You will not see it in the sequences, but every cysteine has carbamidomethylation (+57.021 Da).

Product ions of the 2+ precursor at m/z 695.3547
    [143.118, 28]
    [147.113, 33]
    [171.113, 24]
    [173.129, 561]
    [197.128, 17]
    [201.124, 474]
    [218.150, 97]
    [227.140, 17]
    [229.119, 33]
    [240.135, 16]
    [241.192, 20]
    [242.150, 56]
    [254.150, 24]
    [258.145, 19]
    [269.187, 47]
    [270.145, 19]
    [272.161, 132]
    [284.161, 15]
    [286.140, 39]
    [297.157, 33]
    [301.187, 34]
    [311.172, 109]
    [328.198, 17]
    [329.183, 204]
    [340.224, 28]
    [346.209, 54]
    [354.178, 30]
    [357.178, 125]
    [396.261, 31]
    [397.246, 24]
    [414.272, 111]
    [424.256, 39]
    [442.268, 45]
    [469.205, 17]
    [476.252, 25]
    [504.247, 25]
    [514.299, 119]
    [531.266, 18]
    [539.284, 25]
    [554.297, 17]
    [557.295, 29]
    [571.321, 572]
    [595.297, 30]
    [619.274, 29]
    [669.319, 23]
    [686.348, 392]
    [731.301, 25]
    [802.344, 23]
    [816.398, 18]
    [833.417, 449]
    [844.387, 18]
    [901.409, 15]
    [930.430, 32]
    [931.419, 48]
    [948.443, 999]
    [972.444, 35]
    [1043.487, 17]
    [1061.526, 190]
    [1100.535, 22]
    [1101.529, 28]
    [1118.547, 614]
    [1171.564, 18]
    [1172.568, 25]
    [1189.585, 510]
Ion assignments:
ion	m/z
internal-GL-CO	143.118
y1	147.113
internal-GL	171.113
a2	173.129
b2	201.124
y2	218.150
internal-LN[+0.9840]	229.119
internal-LAG	242.150
b3-H2O	254.150
b3	272.161
internal-GLN[+0.9840]	286.140
internal-PAQ	297.157
a4	301.187
b4-H2O	311.172
y3-H2O	328.198
b4	329.183
y3	346.209
internal-GPAQ	354.178
internal-AGLN[+0.9840]	357.178
a5	414.272
b5-H2O	424.256
b5	442.268
y5	514.299
y10²⁺	531.266
b6-H2O	539.284
y6-NH3	554.297
b6	557.295
y6	571.321
y12²⁺	595.297
y7-NH3	669.319
y7	686.348
y8-NH3	816.398
y8	833.417
y9-H2O	930.430
y9-NH3	931.419
y9	948.443
y10	1061.526
y11-H2O	1100.535
y11-NH3	1101.529
y11	1118.547
b12	1172.568
y12	1189.585
ID: SLAGLN[+0.9840]FDGPAQAK (confidence 0.99)
Modifications: deamidation on N6; Monoisotopic mass: 1388.6936 Da; Matched intensity: 93%; Backbone bonds with an ion: 11 of 13; From protein: Lipoprotein LprG (FEAC_11590, A0A0D8FUR9); Position in protein: 217-230; Species: Ferrimicrobium acidiphilum; Neutral mass: 1388.695 Da

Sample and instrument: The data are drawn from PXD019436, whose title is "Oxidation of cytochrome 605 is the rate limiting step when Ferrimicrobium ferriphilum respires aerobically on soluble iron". The sample material stems from Ferrimicrobium acidiphilum DSM 19497. The study asks which respiratory proteins let the acidophilic actinobacterium Ferrimicrobium acidiphilum oxidise extracellular ferrous iron, combining in situ absorbance kinetics on intact cells with genomic and proteomic analysis. For the proteome, a single cell pellet was digested and fractionated offline into 12 fractions, each analysed by LC-MS/MS. Conditions of this sample: strain: DSM 19497; material: cells. The digest was prepared with trypsin. The mass spectrometer used was Orbitrap Fusion, with HCD as the fragmentation method.